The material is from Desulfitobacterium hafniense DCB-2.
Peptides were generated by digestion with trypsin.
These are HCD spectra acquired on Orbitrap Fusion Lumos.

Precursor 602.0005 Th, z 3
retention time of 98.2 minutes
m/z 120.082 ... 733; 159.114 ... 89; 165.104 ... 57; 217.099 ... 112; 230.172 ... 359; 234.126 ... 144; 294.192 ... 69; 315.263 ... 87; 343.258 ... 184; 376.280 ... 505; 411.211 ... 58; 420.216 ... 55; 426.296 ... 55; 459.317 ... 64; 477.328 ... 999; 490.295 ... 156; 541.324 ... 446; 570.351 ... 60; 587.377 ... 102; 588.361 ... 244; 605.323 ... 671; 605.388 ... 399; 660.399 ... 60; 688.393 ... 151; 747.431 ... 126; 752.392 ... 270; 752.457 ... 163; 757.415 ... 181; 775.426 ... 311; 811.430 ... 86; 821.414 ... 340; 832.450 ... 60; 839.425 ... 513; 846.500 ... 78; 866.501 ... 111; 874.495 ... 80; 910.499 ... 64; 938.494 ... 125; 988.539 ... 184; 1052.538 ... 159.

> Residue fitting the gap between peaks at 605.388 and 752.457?
With a residue mass of 147.068, phenylalanine (F) matches the gap of 147.069.

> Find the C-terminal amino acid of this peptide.
Lysine, symbol K.

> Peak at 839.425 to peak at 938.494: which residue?
The peaks are 99.069 apart, matching valine (V) with residue mass 99.068.

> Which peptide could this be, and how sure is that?
[TMT6plex]-LM[Oxidation]DFSVNFQTK[TMT6plex]
P(correct): 0.99

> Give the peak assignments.
376.280: y1, 477.328: y2, 605.388: y3, 752.457: y4, 866.501: y5, 343.258: b1, 490.295: b2, 605.323: b3, 752.392: b4, 839.425: b5, 938.494: b6, 1052.538: b7, 459.317: y2-H2O, 587.377: y3-H2O, 588.361: y3-NH3, 294.192: y3-H2O 2+, 426.296: b2-CH4SO, 541.324: b3-CH4SO, 688.393: b4-CH4SO, 775.426: b5-CH4SO, 821.414: b5-H2O, 874.495: b6-CH4SO, 988.539: b7-CH4SO, 315.263: a1, 811.430: a5, 910.499: a6, 120.082: imm(F), 230.172: whole tag

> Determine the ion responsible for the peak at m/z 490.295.
You are looking at b2 at m/z 490.295, which corresponds to the first 2 residues (LM), charge 1+.